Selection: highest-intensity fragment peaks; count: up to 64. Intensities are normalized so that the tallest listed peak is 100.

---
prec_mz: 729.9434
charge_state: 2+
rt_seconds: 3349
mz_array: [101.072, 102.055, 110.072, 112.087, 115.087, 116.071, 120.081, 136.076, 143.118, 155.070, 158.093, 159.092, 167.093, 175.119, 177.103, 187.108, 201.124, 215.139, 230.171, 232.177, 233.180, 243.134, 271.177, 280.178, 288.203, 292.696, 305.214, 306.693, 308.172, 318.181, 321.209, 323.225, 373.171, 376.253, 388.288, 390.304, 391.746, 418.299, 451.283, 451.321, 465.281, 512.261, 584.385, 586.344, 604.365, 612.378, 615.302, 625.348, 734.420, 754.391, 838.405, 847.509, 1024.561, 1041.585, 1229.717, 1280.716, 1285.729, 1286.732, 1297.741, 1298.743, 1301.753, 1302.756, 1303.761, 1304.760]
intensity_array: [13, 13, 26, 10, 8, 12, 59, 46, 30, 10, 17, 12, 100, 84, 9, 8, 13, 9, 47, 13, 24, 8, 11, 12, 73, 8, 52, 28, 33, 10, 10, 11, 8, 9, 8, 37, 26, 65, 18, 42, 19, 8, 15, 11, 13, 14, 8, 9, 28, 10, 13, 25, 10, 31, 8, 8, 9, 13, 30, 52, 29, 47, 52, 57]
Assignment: (+304.21)-LH(+57.02)LGFIEIR (0.90)
Elemental formula: C62[13C]7H112N16[15N]2O16
Bonds covered: 7 of 8
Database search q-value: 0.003
From protein: Putative RNA-binding protein Luc7-like 2 (LUC7L2, Q9Y383)
Measured neutral mass: 1457.872 Da
Order not fixed by the main ion series: I6-E7
Peaks accounted for: 175.119 = y1, 288.203 = y2, 734.420 = y6, 847.509 = y7, 1041.585 = y8, 418.299 = b1, 612.378 = b2, 391.746 = b4++, 465.281 = b5++, 586.344 = b7++, 158.093 = y1-NH3, 271.177 = y2-NH3, 1024.561 = y8-NH3, 390.304 = a1, 584.385 = a2, 318.181 = int(LGF), 512.261 = int(H(+57.02)LGF), 102.055 = Imm-E, 110.072 = Imm-H, 112.087 = Imm-R-NH3, 120.081 = Imm-F, 305.214 = whole tag

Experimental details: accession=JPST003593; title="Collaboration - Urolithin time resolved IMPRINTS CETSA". Species of origin: Homo sapiens. Time-resolved IMPRINTS-CETSA was used to profile changes in protein thermal stability and abundance in HEK293 cells treated with urolithin. Cells from three biological replicates treated with DMSO or urolithin for 30 min, 2 h, 6 h and 12 h were heated and multiplexed with TMT16 labels, and each multiplex was fractionated before LC-MS. Sample details: strain: HEK293; material: cells; fraction: 18. The proteins underwent trypsin digestion. Acquired on Q Exactive with HCD.